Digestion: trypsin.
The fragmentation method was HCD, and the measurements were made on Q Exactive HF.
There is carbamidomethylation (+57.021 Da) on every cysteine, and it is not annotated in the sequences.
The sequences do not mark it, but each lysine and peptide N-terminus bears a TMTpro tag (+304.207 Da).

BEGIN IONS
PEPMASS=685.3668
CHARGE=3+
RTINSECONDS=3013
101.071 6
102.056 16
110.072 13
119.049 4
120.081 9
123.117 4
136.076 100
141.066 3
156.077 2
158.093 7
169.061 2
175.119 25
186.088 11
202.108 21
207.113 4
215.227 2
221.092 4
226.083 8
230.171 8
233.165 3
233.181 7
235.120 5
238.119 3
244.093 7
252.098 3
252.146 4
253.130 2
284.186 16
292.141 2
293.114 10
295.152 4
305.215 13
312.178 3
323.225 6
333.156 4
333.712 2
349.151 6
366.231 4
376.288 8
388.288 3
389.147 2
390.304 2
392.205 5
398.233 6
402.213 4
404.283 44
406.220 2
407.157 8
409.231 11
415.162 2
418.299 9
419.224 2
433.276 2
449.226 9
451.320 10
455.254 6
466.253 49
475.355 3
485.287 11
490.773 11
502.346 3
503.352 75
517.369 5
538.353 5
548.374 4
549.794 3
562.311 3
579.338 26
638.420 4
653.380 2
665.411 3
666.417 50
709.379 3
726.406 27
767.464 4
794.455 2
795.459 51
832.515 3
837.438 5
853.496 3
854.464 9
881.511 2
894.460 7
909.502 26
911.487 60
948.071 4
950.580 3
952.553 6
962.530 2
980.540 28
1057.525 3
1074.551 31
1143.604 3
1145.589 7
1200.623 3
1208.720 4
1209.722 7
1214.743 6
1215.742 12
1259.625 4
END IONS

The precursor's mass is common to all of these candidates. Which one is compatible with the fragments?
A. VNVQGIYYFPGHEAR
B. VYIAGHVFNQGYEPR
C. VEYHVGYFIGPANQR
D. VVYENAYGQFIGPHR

D
Matched b and y ions by option: 2 for A, 3 for B, 2 for C and 19 for D.

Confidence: secure
Peak labels: 175.119 y1, 312.178 y2, 409.231 y3, 466.253 y4, 579.338 y5, 726.406 y6, 854.464 y7, 911.487 y8, 1074.551 y9, 1145.589 y10, 1259.625 y11, 404.283 b1, 503.352 b2, 666.417 b3, 795.459 b4, 909.502 b5, 980.540 b6, 1143.604 b7, 1200.623 b8, 158.093 y1-NH3, 295.152 y2-NH3, 392.205 y3-NH3, 449.226 y4-NH3, 562.311 y5-NH3, 709.379 y6-NH3, 837.438 y7-NH3, 419.224 y7-NH3++, 894.460 y8-NH3, 1057.525 y9-NH3, 962.530 b6-H2O, 376.288 a1, 475.355 a2, 638.420 a3, 767.464 a4, 881.511 a5, 186.088 int. NA, 221.092 int. YG, 226.083 int. EN-H2O, 235.120 int. PH, 244.093 int. EN, 292.141 int. GPH, 293.114 int. YE, 333.156 int. GQF, 349.151 int. NAY, 389.147 int. YEN-H2O, 407.157 int. YEN, 101.071 imm. Q, 102.056 imm. E, 110.072 imm. H, 120.081 imm. F, 136.076 imm. Y, 305.215 tag ion